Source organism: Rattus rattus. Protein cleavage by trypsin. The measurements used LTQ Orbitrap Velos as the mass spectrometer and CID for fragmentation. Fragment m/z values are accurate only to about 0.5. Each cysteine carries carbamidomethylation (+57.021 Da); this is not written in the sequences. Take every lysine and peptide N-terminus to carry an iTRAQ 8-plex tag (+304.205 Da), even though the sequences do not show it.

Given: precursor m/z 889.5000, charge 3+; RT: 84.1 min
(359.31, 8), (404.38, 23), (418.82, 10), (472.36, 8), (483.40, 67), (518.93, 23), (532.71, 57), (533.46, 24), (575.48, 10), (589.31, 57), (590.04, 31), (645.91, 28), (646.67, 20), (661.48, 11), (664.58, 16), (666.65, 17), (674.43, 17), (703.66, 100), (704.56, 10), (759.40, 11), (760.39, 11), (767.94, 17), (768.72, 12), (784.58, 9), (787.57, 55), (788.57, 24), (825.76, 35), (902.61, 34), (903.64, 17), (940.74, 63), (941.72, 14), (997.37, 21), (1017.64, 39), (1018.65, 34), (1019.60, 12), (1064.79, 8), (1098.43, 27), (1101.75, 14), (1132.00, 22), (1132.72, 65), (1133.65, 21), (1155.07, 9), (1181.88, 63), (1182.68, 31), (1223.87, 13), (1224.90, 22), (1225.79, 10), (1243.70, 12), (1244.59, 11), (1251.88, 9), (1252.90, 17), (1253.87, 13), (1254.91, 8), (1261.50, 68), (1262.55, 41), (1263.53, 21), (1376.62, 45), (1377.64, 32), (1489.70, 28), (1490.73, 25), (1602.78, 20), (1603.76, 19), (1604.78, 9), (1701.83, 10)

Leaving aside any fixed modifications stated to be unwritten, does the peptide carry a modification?
Yes. Modification entry: oxidation on W13.

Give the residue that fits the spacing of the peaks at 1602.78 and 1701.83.
The gap comes to 99.05. The residue that fits is valine (V), residue mass 99.07.

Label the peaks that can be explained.
359.31 = y(3) +ALR | 472.36 = y(4) +I | 674.43 = y(5) +W(+15.99) | 787.57 = y(6) +L | 902.61 = y(7) +D | 1017.64 = y(8) +D | 1376.62 = y(11) +DED | 1489.70 = y(12) +L | 1602.78 = y(13) +L | 1701.83 = y(14) +V | 1132.00 = y(16)^2 +KE | 404.38 = b(1) +V | 418.82 = b(2)^2 +K | 483.40 = b(3)^2 +E | 1064.79 = b(4) +V | 703.66 = b(7)^2 +LLD | 767.94 = b(8)^2 +E | 825.76 = b(9)^2 +D | 940.74 = b(11)^2 +DD | 997.37 = b(12)^2 +L | 1098.43 = b(13)^2 +W(+15.99) | 1155.07 = b(14)^2 +I | 1243.70 = y(10)-H2O | 788.57 = y(6)+i | 903.64 = y(7)+i | 1244.59 = y(10)-H2O+i | 1377.64 = y(11)+i | 1490.73 = y(12)+i | 1603.76 = y(13)+i

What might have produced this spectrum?
VKEVLLDEDDDLW(+15.99)IALR (prob. 0.90)